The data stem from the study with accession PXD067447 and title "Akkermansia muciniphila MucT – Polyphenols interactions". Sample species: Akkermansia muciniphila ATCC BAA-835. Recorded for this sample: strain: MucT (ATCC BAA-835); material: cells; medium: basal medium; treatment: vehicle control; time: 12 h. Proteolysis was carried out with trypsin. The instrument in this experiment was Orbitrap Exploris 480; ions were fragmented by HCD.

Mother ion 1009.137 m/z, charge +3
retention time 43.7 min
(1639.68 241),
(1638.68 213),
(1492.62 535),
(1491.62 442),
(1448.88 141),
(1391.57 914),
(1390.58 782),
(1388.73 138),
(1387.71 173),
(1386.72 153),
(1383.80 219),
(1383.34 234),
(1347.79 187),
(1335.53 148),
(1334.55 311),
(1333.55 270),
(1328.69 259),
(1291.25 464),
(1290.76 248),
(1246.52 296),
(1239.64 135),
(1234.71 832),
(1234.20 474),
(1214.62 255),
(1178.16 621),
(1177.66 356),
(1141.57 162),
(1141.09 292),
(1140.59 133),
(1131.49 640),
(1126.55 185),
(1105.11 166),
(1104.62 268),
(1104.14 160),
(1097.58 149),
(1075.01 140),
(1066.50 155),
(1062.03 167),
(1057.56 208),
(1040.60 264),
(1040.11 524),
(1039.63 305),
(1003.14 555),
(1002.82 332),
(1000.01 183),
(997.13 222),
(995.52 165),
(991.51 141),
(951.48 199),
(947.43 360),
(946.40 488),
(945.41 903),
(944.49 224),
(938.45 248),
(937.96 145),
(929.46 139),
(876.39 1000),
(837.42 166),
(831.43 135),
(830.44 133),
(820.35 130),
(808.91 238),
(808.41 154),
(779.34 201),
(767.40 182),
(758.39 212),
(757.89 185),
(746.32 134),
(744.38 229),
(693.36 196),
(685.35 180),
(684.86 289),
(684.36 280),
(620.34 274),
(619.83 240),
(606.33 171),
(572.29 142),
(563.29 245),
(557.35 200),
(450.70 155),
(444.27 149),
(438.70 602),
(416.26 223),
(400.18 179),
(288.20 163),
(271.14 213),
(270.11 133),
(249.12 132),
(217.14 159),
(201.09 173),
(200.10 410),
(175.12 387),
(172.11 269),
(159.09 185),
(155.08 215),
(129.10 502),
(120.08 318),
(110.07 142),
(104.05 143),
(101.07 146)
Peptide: QAAEQKKDLMIEFTGSDWCPPCMQLR
Probability: 0.90
Other possibilities: none
Intensity explained: 26%
Backbone bonds with an ion: 9 of 25
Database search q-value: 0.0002
Source protein: Thioredoxin domain (Amuc_0147, B2ULU7)
Position in protein: 33-58
Organism: Akkermansia muciniphila
Observed mass: 3024.389 Da
Peak identities: 101.07: a_1 | 104.05: imm. M | 120.08: imm. F | 159.09: imm. W | 172.11: a_2 | 175.12: y_1 | 200.10: b_2 | 271.14: b_3 | 288.20: y_2 | 400.18: b_4 | 416.26: y_3 | 563.29: b_10-H2O^2+ | 572.29: b_10^2+ | 619.83: b_11-H2O^2+ | 620.34: b_11-H2O^2+ iso1 | 684.36: b_12-H2O^2+ | 684.86: b_12-NH3^2+ | 693.36: b_12^2+ | 757.89: b_13-H2O^2+ | 758.39: b_13-NH3^2+ | 767.40: b_7-NH3 | 808.41: b_14-H2O^2+ | 808.91: b_14-NH3^2+ | 837.42: b_15-NH3^2+ | 937.96: b_17-H2O^2+ | 938.45: b_17-NH3^2+ | 947.43: y_8 | 995.52: b_9-NH3 | 1003.14: parent-H2O^3+ | 1126.55: b_10-NH3 | 1239.64: b_11-NH3